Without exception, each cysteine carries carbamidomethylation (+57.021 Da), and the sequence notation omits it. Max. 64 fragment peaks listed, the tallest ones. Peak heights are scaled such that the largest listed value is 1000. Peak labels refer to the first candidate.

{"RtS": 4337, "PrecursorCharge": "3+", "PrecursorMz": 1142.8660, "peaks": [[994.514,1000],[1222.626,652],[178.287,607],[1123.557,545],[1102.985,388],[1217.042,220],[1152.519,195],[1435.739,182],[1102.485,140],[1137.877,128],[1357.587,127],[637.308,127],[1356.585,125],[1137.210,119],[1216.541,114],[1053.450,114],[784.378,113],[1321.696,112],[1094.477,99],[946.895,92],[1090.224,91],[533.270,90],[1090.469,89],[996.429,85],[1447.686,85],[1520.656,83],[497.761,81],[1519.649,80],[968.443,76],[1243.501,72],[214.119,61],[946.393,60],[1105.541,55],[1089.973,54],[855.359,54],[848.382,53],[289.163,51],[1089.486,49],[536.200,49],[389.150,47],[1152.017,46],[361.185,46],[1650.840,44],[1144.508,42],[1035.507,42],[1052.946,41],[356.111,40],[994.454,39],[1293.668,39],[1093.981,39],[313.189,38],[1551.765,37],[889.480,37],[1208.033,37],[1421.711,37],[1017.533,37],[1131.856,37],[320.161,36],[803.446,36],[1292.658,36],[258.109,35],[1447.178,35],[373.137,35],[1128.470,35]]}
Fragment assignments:
289.16 → y3 +GGR
637.31 → y6 +SNF
784.38 → y7 +F
994.51 → y9 +PL
497.76 → y9(2+)
1123.56 → y10 +E
1222.63 → y11 +V
1321.70 → y12 +V
1435.74 → y13 +N
1035.51 → y18(2+)
855.36 → b7
968.44 → b8 +L
1128.47 → b9 +C
1243.50 → b10 +D
1356.59 → b11 +I
1519.65 → b12 +Y
946.39 → b15(2+) +QED
1052.95 → b17(2+) +VN
1102.49 → b18(2+) +V
1152.02 → b19(2+) +V
1216.54 → b20(2+) +E
1105.54 → y10-H2O
1208.03 → b20-NH3(2+)
214.12 → internal VN
258.11 → internal QE
313.19 → internal VNV
373.14 → internal QED
389.15 → internal LCD
536.20 → internal YQED
946.90 → b15(2+) M+1
1053.45 → b17(2+) M+1
1102.99 → b18(2+) M+1
1152.52 → b19(2+) M+1
1217.04 → b20(2+) M+1
1357.59 → b11 M+1
1520.66 → b12 M+1
Possible sequences:
#1 MKYDTSELCDIYQEDVNVVEPLFSNFGGR as its M+1 isotope - probable
PTMs: only the fixed ones
Molecular formula: C150H225N37O51S2
Calculated mass: 3424.5592 Da
Matched intensity: 71%
From protein: Regulator of ribonuclease activity A (rraA, P0A8R2)
Protein's organism: Escherichia coli
Order not fixed by the main ion series: M1-E7, Q13-D15, P21-L22, S24-F26, G27-R29

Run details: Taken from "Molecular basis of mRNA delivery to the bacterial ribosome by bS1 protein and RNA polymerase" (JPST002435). The sample material stems from Escherichia coli. Recorded for this sample: fraction: peptide SEC fraction 6. The peptides come from proteins digested with trypsin. Recorded with HCD fragmentation (instrument: Orbitrap Fusion Lumos).